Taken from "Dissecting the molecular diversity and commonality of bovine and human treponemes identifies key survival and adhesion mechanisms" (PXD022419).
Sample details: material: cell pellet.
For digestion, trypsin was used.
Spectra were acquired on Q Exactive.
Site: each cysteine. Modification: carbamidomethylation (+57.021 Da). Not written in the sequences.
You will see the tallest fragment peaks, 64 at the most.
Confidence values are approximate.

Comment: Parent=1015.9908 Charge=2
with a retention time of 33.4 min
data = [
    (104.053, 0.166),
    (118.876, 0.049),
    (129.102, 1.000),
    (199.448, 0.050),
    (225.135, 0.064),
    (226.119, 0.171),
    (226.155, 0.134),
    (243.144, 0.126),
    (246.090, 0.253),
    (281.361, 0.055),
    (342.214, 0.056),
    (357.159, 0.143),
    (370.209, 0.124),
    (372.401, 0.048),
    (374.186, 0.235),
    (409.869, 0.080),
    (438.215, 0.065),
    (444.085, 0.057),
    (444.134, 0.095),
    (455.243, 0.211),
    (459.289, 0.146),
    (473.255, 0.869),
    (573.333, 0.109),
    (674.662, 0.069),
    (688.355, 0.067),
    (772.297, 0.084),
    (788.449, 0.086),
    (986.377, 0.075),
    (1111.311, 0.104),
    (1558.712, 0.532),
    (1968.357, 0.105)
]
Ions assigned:
- 459.289: y4
- 573.333: y5
- 688.355: y6
- 1558.712: y14
- 246.090: b2
- 374.186: b3
- 473.255: b4
- 129.102: y1-H2O
- 357.159: b3-NH3
- 455.243: b4-H2O
- 226.155: int. PK
- 243.144: int. NK
- 342.214: int. NKV
- 104.053: imm M
Ranked matches:
  MNKVPDLTDDDVDNPKSK, 90%
Formula: C84H139N23O33S | Precursor error: +2.2 ppm | Cleavages seen: 6 of 17 | Observed mass: 2029.967 Da | Residues whose order the peaks leave open: M1-N2, P5-V12, P15-K18